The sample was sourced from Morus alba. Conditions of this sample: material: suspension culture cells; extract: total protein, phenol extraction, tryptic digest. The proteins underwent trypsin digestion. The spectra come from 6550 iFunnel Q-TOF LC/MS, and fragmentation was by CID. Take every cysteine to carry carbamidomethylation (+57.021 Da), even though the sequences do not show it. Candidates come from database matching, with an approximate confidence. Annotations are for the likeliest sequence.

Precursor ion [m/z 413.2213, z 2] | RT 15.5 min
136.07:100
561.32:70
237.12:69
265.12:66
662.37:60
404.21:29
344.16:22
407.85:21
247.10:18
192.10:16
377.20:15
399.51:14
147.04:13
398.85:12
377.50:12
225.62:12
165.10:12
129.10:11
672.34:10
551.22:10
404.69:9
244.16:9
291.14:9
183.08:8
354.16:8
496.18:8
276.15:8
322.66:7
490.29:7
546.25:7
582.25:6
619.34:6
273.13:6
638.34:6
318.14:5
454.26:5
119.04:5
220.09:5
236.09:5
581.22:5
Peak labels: 377.20 y3, 490.29 y4, 561.32 y5, 662.37 y6, 265.12 b2, 247.10 b2-H2O, 318.14 b3-H2O, 237.12 a2, 404.21 parent-H2O++, 136.07 imm Y
Proposed peptides:
1. YTALSE(me)K 0.80
Observed mass: 824.428 Da